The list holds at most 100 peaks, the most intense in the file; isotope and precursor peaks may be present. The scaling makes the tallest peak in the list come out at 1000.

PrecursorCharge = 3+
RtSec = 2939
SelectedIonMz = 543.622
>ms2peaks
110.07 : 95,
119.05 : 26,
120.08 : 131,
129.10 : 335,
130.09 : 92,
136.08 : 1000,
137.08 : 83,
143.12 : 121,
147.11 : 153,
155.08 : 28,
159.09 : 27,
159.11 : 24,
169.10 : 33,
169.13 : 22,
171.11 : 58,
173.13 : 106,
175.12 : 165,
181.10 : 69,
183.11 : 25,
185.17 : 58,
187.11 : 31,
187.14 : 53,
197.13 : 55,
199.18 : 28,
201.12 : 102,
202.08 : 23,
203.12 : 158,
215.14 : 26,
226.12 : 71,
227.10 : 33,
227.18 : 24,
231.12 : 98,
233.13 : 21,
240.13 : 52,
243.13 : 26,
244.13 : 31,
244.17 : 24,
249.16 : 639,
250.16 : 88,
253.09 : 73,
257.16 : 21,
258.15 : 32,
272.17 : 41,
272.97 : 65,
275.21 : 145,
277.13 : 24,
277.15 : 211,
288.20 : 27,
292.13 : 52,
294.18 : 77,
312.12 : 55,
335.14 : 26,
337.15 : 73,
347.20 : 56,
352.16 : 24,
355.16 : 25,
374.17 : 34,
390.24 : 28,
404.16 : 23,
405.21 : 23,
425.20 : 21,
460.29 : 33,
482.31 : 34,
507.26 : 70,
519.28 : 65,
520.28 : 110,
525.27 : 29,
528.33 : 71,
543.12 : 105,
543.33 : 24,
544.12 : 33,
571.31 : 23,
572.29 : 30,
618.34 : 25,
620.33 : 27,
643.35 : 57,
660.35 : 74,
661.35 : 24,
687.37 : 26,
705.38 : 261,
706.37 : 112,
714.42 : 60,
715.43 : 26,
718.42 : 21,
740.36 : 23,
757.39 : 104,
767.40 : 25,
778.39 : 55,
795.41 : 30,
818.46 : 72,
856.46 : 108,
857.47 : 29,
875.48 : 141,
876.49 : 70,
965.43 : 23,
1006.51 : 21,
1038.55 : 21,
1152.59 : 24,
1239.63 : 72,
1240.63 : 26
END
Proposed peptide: LYISGGYGISVEDKK (0.99)
Modifications: none; Elemental formula: C74H117N17O24; Theoretical neutral mass: 1627.8457 Da; Matched intensity: 56%; Bonds covered: 12 of 14; Taxon: Homo sapiens; Neutral mass: 1627.844 Da
Ions assigned: 136.08 is imm. Y | 249.16 is a2 | 129.10 is y1-H2O | 705.38 is y6 | 277.15 is b2 | 147.11 is y1 | 275.21 is y2 | 875.48 is y8 | 143.12 is internal GI-CO | 173.13 is internal IS-CO | 201.12 is internal IS | 130.09 is y1-NH3 | 250.16 is a2 13C | 137.08 is imm. Y 13C | 818.46 is y7 | 1239.63 is b12 | 876.49 is y8 13C | 519.28 is y4 | 171.11 is internal GI | 240.13 is internal ISG-H2O | 258.15 is internal ISG | 244.13 is internal DK | 187.11 is y3-NH3^2+ | 857.47 is y8-H2O | 390.24 is b3 | 1240.63 is b12 13C | 687.37 is y6-H2O | 335.14 is internal GGYG | 183.11 is internal IS-H2O | 618.34 is y5 | 1152.59 is y11 | 202.08 is internal SGG | 1038.55 is y9

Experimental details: The biological material was derived from Homo sapiens. Digestion was done with trypsin. The experiment used HCD for fragmentation.